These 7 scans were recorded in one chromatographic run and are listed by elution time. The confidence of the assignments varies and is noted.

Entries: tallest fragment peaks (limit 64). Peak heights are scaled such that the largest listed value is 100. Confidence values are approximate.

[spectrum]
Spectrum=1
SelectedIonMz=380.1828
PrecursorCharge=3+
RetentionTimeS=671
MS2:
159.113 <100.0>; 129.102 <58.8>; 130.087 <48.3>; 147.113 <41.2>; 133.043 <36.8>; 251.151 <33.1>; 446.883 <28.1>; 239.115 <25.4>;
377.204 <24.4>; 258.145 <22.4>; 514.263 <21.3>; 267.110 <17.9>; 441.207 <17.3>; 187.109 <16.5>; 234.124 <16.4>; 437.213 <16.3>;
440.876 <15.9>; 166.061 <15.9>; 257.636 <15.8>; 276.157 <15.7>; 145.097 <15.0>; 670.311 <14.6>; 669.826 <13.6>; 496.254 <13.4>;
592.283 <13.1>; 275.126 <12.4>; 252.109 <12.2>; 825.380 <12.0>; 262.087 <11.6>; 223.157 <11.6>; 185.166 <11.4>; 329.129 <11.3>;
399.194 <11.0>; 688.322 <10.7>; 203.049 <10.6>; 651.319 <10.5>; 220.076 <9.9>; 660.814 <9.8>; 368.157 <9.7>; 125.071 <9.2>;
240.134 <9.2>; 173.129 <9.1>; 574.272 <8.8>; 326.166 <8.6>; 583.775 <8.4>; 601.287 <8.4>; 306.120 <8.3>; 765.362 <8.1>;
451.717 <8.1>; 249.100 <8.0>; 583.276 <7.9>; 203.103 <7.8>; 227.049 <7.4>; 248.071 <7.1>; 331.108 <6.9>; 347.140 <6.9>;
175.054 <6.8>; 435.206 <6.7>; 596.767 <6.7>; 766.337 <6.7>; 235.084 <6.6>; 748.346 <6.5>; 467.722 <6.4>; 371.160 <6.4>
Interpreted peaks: y1-H2O (129.102); y1-NH3 (130.087); C(cam) immonium (133.043); y1 (147.113); b4^2 (251.151); y2-H2O (258.145); y2 (276.157); b6 (748.346); y6 (766.337)
What it could be:
#1 KPM(+15.99)KC(+57.02)SN(+0.98)EK, probability 55%
#2 KPM(+15.99)KC(+57.02)SNEK picked at isotope +1, probability 25%

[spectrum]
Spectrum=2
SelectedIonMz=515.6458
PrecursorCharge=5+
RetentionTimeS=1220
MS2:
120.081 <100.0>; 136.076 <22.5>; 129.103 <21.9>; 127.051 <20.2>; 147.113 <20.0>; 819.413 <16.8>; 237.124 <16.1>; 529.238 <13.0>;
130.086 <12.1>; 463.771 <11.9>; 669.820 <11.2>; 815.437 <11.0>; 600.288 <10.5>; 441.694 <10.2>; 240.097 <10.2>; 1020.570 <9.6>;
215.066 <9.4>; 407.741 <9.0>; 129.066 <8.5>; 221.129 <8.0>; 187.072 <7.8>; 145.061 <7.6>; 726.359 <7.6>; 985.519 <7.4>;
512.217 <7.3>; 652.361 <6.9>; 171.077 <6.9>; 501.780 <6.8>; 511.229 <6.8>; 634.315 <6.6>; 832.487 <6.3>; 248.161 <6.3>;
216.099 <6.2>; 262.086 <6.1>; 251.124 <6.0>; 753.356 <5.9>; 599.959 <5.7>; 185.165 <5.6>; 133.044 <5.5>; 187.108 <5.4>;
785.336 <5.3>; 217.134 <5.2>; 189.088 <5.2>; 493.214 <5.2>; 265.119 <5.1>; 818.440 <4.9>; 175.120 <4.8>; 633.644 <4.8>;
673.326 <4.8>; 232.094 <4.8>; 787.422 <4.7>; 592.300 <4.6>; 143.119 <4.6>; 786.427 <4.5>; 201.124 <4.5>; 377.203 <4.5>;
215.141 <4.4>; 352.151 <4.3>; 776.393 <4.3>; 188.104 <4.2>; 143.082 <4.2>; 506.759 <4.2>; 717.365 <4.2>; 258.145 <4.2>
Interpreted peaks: F immonium (120.081); y1-H2O (129.103); y1-NH3 (130.086); C(cam) immonium (133.044); y1 (147.113); b2-NH3 (240.097); y2-H2O (258.145); y3 (377.203); b5-H2O (511.229); b5-NH3 (512.217); b5 (529.238); y15^3 (599.959); y15^3 isotope (600.288); y11^2 (669.820); y12^2 (726.359); y14^2 (819.413)
What it could be:
#1 QQGNTFTC(+57.02)SVLHEGLHNHHTEK, probability 90%

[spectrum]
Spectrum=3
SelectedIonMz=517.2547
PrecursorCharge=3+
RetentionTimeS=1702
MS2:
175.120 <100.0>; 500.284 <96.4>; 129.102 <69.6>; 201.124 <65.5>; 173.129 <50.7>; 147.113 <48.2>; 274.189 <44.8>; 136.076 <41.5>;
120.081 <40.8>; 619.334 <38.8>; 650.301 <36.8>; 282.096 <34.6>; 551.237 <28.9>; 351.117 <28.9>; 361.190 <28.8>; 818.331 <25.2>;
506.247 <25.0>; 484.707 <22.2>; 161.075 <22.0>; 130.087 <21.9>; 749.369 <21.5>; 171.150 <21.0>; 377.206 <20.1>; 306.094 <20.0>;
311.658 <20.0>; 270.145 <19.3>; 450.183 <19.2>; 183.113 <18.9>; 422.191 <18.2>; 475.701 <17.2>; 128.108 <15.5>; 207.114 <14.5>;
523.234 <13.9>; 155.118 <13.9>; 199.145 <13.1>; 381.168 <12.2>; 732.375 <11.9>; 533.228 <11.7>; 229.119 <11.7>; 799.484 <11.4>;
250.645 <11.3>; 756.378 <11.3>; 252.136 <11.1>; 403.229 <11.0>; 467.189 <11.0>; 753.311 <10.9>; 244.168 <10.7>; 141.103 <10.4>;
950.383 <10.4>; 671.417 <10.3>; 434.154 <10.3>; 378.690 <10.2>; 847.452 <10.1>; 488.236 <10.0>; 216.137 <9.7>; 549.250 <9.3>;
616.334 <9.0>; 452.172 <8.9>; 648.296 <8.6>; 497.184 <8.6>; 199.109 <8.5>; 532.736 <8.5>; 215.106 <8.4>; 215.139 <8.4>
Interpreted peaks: y1-H2O (129.102); y1-NH3 (130.087); y1 (147.113); a1 (161.075); y3 (377.206); y4-H2O (488.236); y4 (506.247); y5 (619.334); b7 (818.331); y7 (847.452)
What it could be:
#1 (+57.02)-MKGEAEDILETEK, probability 40%
#2 MK(+57.02)GEAEDILETEK, probability 10%
#3 MKGEAE(+57.02)DILETEK, probability 10%
#4 MKGE(+57.02)AEDILETEK, probability 5%

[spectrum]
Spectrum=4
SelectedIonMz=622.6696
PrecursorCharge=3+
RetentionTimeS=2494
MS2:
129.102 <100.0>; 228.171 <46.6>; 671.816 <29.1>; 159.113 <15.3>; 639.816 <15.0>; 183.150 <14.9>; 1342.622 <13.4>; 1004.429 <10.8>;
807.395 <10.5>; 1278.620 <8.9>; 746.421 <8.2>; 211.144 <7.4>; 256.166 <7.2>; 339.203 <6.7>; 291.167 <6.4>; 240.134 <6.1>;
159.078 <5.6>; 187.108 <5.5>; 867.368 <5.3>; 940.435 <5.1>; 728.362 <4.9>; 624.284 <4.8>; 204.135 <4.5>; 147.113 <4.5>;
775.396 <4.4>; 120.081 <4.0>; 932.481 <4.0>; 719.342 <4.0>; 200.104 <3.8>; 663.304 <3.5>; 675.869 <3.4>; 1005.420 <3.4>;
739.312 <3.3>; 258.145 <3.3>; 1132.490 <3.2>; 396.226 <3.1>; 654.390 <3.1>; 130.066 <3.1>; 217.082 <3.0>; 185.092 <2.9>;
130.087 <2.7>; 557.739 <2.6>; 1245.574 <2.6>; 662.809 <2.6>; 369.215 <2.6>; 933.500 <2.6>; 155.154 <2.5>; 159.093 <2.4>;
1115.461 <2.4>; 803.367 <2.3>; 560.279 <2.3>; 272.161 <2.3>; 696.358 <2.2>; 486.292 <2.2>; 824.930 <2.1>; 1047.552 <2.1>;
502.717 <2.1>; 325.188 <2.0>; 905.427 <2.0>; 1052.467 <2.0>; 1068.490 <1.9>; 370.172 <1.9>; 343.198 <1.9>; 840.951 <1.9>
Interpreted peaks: y1-H2O (129.102); y1-NH3 (130.087); y1 (147.113); W immonium (159.093); a2 (159.113); b2 (187.108); y2 (204.135); y11^2 (675.869); precursor^2 (933.500)
What it could be:
#1 SVSELPIVHRDW(+15.99)LNGK, probability 15%
#2 SVSELPIVH(+15.99)RDWLNGK, probability 10%
#3 SVSELP(+15.99)IVHRDWLNGK, probability 5%

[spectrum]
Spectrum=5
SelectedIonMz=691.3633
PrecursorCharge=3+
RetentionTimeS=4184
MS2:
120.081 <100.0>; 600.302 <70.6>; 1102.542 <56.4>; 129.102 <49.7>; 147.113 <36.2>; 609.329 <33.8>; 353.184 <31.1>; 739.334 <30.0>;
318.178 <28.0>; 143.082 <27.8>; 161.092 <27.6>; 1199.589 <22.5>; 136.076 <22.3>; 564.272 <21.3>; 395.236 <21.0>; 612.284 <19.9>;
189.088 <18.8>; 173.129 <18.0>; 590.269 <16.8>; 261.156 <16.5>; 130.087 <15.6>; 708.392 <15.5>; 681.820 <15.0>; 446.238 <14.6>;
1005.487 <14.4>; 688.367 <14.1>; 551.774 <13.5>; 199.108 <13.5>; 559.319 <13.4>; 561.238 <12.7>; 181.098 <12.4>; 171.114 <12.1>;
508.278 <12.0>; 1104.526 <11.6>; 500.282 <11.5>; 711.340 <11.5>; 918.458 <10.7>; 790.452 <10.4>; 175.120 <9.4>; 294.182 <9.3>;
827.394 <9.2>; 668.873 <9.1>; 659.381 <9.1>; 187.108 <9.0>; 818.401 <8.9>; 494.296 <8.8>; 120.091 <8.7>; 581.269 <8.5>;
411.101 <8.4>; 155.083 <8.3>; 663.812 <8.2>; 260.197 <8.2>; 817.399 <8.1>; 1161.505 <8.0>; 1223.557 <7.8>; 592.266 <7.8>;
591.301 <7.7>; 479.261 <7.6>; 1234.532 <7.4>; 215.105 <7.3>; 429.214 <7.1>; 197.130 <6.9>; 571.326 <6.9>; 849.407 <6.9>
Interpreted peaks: F immonium (120.081); y1-H2O (129.102); y1-NH3 (130.087); y1 (147.113); internal-ST-CO (161.092); internal-TP-CO (171.114); internal-TP-H2O (181.098); a2 (187.108); internal-ST (189.088); internal-TP (199.108); b2 (215.105); y2 (261.156); y3 (318.178); y4-NH3 (429.214); y4 (446.238); b5-H2O (508.278); y10^2 (551.774); y5 (559.319); y11-H2O^2 (591.301); y11^2 (600.302); b6-H2O (609.329); internal-PTLTVF (659.381); y6 (688.367); b7-H2O (708.392); y7 (817.399); y8 (918.458); y9 (1005.487); y10 (1102.542); y11 (1199.589)
What it could be:
#1 (+26.02)-STPTLTVFPPSTEELQGNK, probability 70%

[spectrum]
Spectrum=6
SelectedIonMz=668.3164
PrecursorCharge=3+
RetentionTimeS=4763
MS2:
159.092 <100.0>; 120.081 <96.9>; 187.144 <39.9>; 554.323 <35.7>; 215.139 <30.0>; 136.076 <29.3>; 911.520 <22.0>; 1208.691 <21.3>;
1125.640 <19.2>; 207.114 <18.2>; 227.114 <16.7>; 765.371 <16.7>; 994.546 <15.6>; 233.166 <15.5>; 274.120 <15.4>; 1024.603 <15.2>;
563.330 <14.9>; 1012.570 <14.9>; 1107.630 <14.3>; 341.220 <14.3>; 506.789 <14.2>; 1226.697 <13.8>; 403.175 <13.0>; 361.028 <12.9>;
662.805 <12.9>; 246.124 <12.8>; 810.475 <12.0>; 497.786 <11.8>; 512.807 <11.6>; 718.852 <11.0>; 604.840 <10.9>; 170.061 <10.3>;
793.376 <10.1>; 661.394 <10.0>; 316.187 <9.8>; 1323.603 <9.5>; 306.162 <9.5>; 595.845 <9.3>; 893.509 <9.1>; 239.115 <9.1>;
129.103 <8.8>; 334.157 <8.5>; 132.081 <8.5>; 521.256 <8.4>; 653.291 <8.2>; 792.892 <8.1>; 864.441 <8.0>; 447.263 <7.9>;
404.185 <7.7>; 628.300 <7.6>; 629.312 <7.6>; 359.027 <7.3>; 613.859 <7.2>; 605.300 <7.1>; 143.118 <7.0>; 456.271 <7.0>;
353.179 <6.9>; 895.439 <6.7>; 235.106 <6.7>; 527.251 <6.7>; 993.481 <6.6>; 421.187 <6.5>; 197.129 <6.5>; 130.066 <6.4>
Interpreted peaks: F immonium (120.081); W immonium (159.092); a2 (207.114); y2 (227.114); b2 (235.106); b3-H2O (403.175); b3 (421.187); y5 (527.251); y6 (628.300); y12-NH3^2 (653.291); y7 (765.371); y8 (864.441); y9 (993.481)
What it could be:
#1 FSWFIDDVEVHTAQTHA, probability 98%

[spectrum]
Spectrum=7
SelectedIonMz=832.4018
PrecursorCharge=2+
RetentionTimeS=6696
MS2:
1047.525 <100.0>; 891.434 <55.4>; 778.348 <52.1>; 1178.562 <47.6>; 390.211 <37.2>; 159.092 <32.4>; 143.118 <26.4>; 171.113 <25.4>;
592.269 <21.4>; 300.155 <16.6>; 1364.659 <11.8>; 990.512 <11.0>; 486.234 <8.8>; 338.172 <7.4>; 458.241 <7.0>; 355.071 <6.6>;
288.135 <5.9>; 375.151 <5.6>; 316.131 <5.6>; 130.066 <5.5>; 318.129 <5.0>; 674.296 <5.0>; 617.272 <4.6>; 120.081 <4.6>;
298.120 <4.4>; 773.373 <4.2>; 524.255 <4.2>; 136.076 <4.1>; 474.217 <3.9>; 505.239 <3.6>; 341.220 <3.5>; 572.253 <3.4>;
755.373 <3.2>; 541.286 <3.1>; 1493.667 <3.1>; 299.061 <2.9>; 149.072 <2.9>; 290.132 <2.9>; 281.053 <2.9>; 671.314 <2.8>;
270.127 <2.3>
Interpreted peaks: nothing assigned
What it could be: unknown

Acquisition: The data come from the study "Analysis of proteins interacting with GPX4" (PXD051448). The material is from Homo sapiens. The study identifies proteins that interact with GPX4. A375 and 293T cells were infected with lentivirus encoding Flag-GPX4 or empty vector, and Flag-tagged complexes were enriched with anti-Flag magnetic beads and analysed by LC-MS/MS, with the empty vector as pull-down control in each cell line. Recorded for this sample: strain: A375; material: cell lysate; genotype: empty vector; extract: anti-Flag immunoprecipitation. Protease used: trypsin. Instrument used: LTQ Orbitrap. Fragmentation used: HCD.